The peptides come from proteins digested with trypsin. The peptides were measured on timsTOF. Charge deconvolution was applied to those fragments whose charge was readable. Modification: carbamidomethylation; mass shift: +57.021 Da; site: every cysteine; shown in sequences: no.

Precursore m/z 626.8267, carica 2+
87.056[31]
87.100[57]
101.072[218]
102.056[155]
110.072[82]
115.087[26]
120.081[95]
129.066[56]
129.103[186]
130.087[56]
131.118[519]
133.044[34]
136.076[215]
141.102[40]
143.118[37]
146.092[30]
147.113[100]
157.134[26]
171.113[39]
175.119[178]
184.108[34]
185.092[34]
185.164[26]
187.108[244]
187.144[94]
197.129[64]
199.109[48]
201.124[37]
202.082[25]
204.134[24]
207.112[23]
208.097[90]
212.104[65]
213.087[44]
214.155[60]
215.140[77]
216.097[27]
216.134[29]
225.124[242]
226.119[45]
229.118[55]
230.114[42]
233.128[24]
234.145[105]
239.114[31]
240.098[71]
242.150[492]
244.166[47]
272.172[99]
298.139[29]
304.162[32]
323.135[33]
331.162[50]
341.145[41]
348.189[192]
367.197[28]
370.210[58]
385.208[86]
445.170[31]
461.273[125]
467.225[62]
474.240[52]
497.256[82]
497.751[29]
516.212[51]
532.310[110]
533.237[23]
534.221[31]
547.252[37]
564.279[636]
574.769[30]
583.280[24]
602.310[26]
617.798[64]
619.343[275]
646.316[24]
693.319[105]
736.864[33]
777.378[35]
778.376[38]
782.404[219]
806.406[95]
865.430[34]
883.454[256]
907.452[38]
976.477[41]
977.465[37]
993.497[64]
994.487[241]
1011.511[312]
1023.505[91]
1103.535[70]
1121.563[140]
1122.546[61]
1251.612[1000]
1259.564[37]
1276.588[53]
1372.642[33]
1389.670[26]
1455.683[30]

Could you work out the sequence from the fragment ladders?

The precursor ion at m/z 626.8267 carries charge 2+, so its neutral mass is 1251.639 Da.

The y series goes from the C-terminus, and its starting value is water plus a proton (19.018):
y1 147.113: +128.095 = K
y2 234.145: +87.032 = S
y3 348.189: +114.044 = N
y4 461.273: +113.084 = L/I
y5 532.310: +71.037 = A
y6 619.343: +87.033 = S
y7 782.404: +163.061 = Y
y8 883.454: +101.050 = T
y9 1011.511: +128.057 = Q
Last y ion to MH+: 241.14 = a gap, perhaps L/I + Q

The b ladder begins at 1.007 (a proton) and is read from the N-terminus:
b2 242.150: +241.143 = a gap, perhaps L/I + Q
b3 370.210: +128.060 = Q

The steps fix (241.143 Da)QTYSALNSK, where a mass stands for residues that they leave open. Read L as L or I.

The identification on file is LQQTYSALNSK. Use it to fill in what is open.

241.143 Da is LQ, whose residues add up to 241.143.
Total: 1251.646 Da calculated, 1251.639 Da from the precursor.

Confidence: 90%
Assignments: 87.056 imm. N, 101.072 imm. Q, 129.103 y1-H2O, 130.087 y1-NH3, 136.076 imm. Y, 147.113 y1, 214.155 a2, 216.134 y2-H2O, 225.124 b2-NH3, 234.145 y2, 242.150 b2, 331.162 y3-NH3, 348.189 y3, 370.210 b3, 461.273 y4, 497.256 y9-H2O++, 497.751 y9-NH3++, 532.310 y5, 602.310 y6-NH3, 619.343 y6, 782.404 y7, 883.454 y8, 993.497 y9-H2O, 994.487 y9-NH3, 1011.511 y9, 1121.563 y10-H2O, 1122.546 y10-NH3